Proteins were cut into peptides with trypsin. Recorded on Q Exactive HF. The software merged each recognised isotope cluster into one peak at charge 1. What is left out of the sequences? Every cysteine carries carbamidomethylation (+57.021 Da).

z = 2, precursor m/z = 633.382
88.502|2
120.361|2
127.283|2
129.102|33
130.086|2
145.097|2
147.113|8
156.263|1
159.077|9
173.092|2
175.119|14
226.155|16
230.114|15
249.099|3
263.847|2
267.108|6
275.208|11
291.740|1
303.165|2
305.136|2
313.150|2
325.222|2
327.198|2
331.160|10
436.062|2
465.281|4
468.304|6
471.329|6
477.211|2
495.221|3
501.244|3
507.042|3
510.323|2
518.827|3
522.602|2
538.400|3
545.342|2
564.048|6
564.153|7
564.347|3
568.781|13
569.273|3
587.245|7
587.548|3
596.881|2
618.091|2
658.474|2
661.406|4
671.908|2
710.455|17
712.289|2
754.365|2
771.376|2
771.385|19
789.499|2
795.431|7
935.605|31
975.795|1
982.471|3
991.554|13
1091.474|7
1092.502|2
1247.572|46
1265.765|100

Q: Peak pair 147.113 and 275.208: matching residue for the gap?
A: Difference 128.095, in line with lysine (K) (residue mass 128.095).

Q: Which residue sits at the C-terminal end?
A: Lysine, written K.

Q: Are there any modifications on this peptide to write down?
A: None.

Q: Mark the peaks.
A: 147.113 (y1 +K); 275.208 (y2 +K); 471.329 (y4 +PV); 710.455 (y7 +PAA); 935.605 (y9 +PK); 468.304 (y9^2+); 518.827 (y10^2+ +T); 159.077 (b2 +SA); 230.114 (b3 +A); 331.160 (b4 +T); 795.431 (b9); 991.554 (b11 +PV); 129.102 (y1-H2O); 130.086 (y1-NH3); 510.323 (y10-NH3^2+); 545.342 (y11-H2O^2+); 313.150 (b4-H2O); 303.165 (a4); 1265.765 (parent); 325.222 (int. PVK); 465.281 (int. PKPAA); 564.347 (int. PAAPVK)

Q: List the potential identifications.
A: SAATPKPAAPVKK - 99%

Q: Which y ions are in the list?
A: y1, y2, y4, y7, y9 and y10.